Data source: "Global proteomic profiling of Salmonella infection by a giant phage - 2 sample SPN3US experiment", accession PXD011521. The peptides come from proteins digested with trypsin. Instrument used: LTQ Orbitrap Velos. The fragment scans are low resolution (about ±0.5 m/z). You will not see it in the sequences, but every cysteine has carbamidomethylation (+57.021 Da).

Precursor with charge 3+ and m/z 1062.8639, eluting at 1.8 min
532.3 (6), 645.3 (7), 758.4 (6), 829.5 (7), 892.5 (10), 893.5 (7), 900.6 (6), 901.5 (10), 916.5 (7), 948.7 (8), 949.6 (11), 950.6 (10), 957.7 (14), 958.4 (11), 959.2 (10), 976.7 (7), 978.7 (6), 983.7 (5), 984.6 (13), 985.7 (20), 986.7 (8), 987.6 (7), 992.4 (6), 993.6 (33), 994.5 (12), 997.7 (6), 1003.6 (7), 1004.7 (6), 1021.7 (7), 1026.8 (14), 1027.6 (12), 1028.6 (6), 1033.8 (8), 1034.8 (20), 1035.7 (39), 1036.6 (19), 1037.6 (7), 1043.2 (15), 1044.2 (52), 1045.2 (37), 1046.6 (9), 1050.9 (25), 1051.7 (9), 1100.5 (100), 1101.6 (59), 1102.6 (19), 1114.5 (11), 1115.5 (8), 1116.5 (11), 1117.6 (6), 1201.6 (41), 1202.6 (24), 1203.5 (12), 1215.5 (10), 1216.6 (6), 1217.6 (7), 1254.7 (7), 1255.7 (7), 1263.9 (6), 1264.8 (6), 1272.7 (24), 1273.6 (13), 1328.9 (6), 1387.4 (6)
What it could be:
#1 ELLTQM[Oxidation]GQLYGHVADELATPSSAILDIER [0.90]
Theoretical neutral mass: 3185.5914 Da | Precursor error: -6.8 ppm | Matched intensity: 51% | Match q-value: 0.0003 | Measured neutral mass: 3185.570 Da | Stretches of unproven order: E1-Y10, G11-H12, V13-E16, D26-R29
Marked peaks:
m/z 532.3: y4
m/z 645.3: y5
m/z 758.4: y6
m/z 829.5: y7
m/z 916.5: y8
m/z 1003.6: y9
m/z 1100.5: y10
m/z 1201.6: y11
m/z 1272.7: y12
m/z 900.6: y17++
m/z 997.7: y19++
m/z 901.5: b16++
m/z 957.7: b17++
m/z 993.6: b18++
m/z 1044.2: b19++
m/z 1215.5: b23++
m/z 1254.7: y12-H2O
m/z 1255.7: y12-NH3
m/z 892.5: b16-H2O++
m/z 984.6: b18-H2O++
m/z 1004.7: y9 M+1
m/z 1101.6: y10 M+1
m/z 1202.6: y11 M+1
m/z 1273.6: y12 M+1